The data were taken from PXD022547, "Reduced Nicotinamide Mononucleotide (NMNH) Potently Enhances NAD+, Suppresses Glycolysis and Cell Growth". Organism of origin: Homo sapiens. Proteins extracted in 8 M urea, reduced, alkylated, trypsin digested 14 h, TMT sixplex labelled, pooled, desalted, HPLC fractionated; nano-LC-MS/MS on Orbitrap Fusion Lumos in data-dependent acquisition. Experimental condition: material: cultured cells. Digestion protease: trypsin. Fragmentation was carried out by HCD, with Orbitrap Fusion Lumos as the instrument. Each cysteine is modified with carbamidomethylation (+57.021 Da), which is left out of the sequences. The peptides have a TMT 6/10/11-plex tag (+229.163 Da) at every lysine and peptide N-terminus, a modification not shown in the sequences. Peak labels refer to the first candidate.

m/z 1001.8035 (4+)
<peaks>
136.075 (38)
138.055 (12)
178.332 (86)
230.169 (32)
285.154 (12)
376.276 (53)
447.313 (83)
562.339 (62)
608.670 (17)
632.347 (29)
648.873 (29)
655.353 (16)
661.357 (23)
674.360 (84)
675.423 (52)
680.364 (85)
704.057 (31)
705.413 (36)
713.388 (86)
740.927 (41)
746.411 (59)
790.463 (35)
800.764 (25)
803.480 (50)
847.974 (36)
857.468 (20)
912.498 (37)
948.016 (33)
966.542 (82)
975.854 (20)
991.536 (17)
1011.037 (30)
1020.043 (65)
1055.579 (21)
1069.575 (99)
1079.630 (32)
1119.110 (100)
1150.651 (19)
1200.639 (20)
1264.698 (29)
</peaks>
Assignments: 136.075 [imm Y], 230.169 [cleaved tag], 285.154 [int(AVN)], 376.276 [y1], 447.313 [y2], 562.339 [y3], 608.670 [b12^3], 632.347 [b13^3], 648.873 [b7^2], 661.357 [b14^3], 675.423 [y4], 680.364 [b15^3], 705.413 [b8^2], 713.388 [b16^3], 740.927 [b9^2], 790.463 [b10^2], 800.764 [b18^3], 803.480 [y5], 847.974 [b11^2], 857.468 [b20^3], 912.498 [b12^2], 948.016 [b13^2], 966.542 [y6], 975.854 [b24^3], 991.536 [b14^2], 1011.037 [b15-H2O^2], 1020.043 [b15^2], 1055.579 [y18^2], 1069.575 [b16^2], 1079.630 [y7], 1119.110 [b17^2], 1200.639 [b18^2], 1264.698 [y9]
ID: SEKELNHLAVDEASGVVYLGAVNALYQLDAK - confident, 99%
PTMs: only the fixed ones; Calculated mass: 4003.1875 Da; Precursor mass error: -0.6 ppm; Intensity explained: 82%; Protein match: Plexin-B2 (PLXNB2, O15031); Position in protein: 30-60; Neutral mass: 4003.185 Da; Residues whose order the peaks leave open: S1-H7, L19-G20, A21-V22, N23-A24